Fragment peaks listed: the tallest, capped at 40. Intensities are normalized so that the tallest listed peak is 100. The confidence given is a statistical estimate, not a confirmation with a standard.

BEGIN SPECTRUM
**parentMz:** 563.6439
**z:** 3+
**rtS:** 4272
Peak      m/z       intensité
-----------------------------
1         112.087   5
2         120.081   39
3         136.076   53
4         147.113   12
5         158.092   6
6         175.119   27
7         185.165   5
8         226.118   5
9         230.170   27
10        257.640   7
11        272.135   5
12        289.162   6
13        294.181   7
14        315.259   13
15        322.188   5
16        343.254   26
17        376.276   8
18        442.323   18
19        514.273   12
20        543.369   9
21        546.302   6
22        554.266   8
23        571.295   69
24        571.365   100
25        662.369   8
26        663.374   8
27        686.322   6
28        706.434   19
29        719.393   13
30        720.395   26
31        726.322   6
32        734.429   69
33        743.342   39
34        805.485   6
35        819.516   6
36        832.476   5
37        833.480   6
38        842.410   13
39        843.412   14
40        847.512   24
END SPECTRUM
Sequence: (+229.16)-IVEYLVGDGPQNR (almost certain)
PTMs: a TMT 6/10/11-plex tag on the N-terminus
Molecular formula: C72[13C]4H122N19[15N]O23
Mass error: +0.1 ppm
Intensity explained: 77%
Bond coverage: 11 of 12
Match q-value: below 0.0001
Species: Homo sapiens
Observed mass: 1687.910 Da
Peak labels: 112.09 imm(R-NH3); 136.08 imm(Y); 158.09 y1-NH3+; 175.12 y1+; 226.12 internal PQ; 230.17 cleaved tag; 257.64 y4++; 272.14 y2-NH3+; 289.16 y2+; 315.26 a1+; 343.25 b1+; 442.32 b2+; 514.27 y4+; 543.37 a3+; 554.27 y5-NH3+; 571.30 y5+; 571.37 b3+; 686.32 y6+; 706.43 a4+; 726.32 y7-NH3+; 734.43 b4+; 743.34 y7+; 819.52 a5+; 842.41 y8+; 847.51 b5+

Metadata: Organism: Homo sapiens. Conditions of this sample: strain: HEK293; material: cell lysate; treatment: anti-myc co-immunoprecipitation (PMP22 bait); extract: anti-myc immunoprecipitate; method: TMT 6-plex, MudPIT LC-MS/MS. Proteins were proteolysed with trypsin. Fragmentation was done with HCD.